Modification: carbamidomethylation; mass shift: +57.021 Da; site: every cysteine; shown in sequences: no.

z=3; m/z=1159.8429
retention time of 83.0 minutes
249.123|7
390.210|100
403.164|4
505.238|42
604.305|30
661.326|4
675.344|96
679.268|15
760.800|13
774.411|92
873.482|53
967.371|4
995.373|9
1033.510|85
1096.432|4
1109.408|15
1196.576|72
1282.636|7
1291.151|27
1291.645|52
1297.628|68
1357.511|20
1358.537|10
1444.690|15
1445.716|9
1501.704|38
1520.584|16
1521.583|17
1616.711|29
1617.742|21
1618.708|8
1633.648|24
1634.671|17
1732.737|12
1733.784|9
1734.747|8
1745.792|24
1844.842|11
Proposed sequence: FTYNCDGHTFNYLVEDGFTYCVVAVDSAGR
How sure: 99%
Elemental formula: C154H217N39O50S2
Precursor error: -0.3 ppm
Matched intensity: 78%
Measured neutral mass: 3476.507 Da
Peaks accounted for: 390.210 y(4), 505.238 y(5), 604.305 y(6), 675.344 y(7), 774.411 y(8), 873.482 y(9), 1033.510 y(10), 1196.576 y(11), 1297.628 y(12), 1444.690 y(13), 1501.704 y(14), 1745.792 y(16), 1844.842 y(17), 249.123 b(2), 995.373 b(8), 1096.432 b(9), 1357.511 b(11), 679.268 b(11) 2+, 1520.584 b(12), 760.800 b(12) 2+, 1732.737 b(14), 967.371 a(8), 1521.583 b(12) isotope

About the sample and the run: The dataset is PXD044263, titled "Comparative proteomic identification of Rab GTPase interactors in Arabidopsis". The analysed material came from Arabidopsis thaliana. Sample details: strain: Col-0; material: roots; treatment: naphthyl acetic acid; dose: 5 µM; time: 3 days after treatment (17 days growth); medium: 0.3x Murashige and Skoog, 1% sucrose, liquid; extract: anti-GFP co-immunoprecipitation of crosslinked microsomes. Cleaved with trypsin. Which instrument? Q Exactive.